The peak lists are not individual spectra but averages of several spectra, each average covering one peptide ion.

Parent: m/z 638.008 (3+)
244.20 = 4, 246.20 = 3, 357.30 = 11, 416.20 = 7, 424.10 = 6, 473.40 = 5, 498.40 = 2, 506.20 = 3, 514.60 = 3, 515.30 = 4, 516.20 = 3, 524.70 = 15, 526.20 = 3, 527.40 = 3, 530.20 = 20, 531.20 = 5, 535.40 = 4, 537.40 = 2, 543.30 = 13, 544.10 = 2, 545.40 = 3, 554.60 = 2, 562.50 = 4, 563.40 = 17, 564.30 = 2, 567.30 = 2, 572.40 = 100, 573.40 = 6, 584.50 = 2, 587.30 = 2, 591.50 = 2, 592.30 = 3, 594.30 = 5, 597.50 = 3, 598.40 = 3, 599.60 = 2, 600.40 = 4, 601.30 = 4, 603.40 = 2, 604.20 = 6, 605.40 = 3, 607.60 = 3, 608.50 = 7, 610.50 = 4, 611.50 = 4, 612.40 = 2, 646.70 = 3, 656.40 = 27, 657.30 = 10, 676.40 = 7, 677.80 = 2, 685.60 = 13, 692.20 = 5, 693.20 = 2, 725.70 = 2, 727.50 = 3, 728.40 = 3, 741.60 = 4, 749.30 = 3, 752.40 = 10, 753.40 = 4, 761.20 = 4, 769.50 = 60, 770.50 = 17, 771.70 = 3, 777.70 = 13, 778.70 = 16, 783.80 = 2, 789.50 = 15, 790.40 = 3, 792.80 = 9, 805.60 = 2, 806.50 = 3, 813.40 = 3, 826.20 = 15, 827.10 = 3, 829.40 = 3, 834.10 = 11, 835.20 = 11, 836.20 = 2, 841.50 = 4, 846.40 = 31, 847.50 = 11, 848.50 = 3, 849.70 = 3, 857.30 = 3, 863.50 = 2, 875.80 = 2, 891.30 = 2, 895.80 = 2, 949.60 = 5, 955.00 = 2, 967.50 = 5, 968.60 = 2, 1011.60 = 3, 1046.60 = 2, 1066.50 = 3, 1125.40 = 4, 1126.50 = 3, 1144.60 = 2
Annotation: {"y2 +AR": 246.20, "y5 +NGI": 530.20, "y7 +C[+57.0215]V": 789.50, "y8 +G": 846.40, "y10 +TV": 1046.60, "y11++ +P": 572.40, "y13++ +IL": 685.60, "y14++ +W": 778.70, "y15++ +L": 835.20, "b2 +NE": 244.20, "b3 +L": 357.30, "b4 +W": 543.30, "b5 +I": 656.40, "b6 +L": 769.50, "b8 +PT": 967.50, "b14++": 777.70, "b15++ +I": 834.10, "y11-H2O++": 563.40, "y15-H2O++": 826.20, "b6-NH3": 752.40, "b9-H2O++": 524.70, "y5 M+1": 531.20, "b5 M+1": 657.30, "b6-NH3 M+1": 753.40, "b6 M+1": 770.50, "y7 M+1": 790.40, "y8 M+1": 847.50, "b8 M+1": 968.60}
Candidate peptides:
#1 NELWILPTVGC[+57.0215]VNGIAR [very strong]
Modified residues: carbamidomethylation on C11
Matched intensity: 66%
Taxon: Escherichia coli
Residues the ladder does not order: N1-E2, C11-V12, N13-G14, A16-R17

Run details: The biological source of the sample is Escherichia coli. MS/MS fragmentation: CID. Fragment m/z values are accurate only to about 0.5.